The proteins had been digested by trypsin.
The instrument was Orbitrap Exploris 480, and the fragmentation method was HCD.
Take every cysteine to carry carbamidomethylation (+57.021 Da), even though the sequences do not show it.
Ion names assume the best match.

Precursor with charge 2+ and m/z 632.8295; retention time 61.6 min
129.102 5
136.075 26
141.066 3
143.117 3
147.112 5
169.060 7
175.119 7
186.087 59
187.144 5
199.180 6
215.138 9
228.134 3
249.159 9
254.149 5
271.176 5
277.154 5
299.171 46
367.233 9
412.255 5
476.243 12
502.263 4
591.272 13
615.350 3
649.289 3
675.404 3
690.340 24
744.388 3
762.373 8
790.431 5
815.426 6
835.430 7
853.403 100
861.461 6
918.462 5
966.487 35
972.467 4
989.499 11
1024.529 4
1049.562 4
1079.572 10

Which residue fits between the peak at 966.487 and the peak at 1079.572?
The residue mass of leucine or isoleucine (L/I) is 113.084, which matches the gap of 113.085.

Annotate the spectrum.
Y immonium at 136.075; b2-NH3+ at 169.060; y1+ at 175.119; b2+ at 186.087; int(NL) at 228.134; int(IY-CO) at 249.159; a3+ at 271.176; int(IY) at 277.154; b3+ at 299.171; b4+ at 412.255; y4+ at 476.243; y5+ at 591.272; y6+ at 690.340; y7+ at 853.403; y8+ at 966.487; y9+ at 1079.572

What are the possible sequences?
ANLIYVDATER (near certain)